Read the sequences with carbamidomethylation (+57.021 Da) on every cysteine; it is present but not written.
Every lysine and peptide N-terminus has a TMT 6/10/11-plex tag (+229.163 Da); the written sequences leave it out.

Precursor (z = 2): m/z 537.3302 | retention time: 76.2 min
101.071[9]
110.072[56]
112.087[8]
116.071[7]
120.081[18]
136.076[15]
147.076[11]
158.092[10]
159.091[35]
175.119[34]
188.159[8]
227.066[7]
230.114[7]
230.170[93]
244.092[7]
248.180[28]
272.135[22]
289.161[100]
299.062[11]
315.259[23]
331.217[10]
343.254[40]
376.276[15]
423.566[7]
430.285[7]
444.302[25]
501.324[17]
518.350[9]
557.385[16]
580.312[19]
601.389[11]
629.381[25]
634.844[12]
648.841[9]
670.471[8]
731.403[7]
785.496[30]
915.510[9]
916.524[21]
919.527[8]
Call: LTLLDNR
Confidence in the match: almost certain, 99%
Chemical formula: C44[13C]4H85N12[15N]O14; Matched intensity: 51%; Bond coverage: 6 of 6; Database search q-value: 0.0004; Cleavage: one end was not made by the enzyme; Stretches of unproven order: none
What each peak is:
112.087 → Imm-R-NH3
158.092 → y1-NH3+
175.119 → y1+
230.170 → tag ion
272.135 → y2-NH3+
289.161 → y2+
315.259 → a1+
343.254 → b1+
444.302 → b2+
557.385 → b3+
670.471 → b4+
731.403 → y6+
785.496 → b5+

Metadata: The sample was sourced from Equus caballus. Recorded for this sample: material: saliva; mixed conditions: acute abdominal disease and healthy horses with pooled internal standard. The digesting enzyme was trypsin. Instrument: Q Exactive Plus.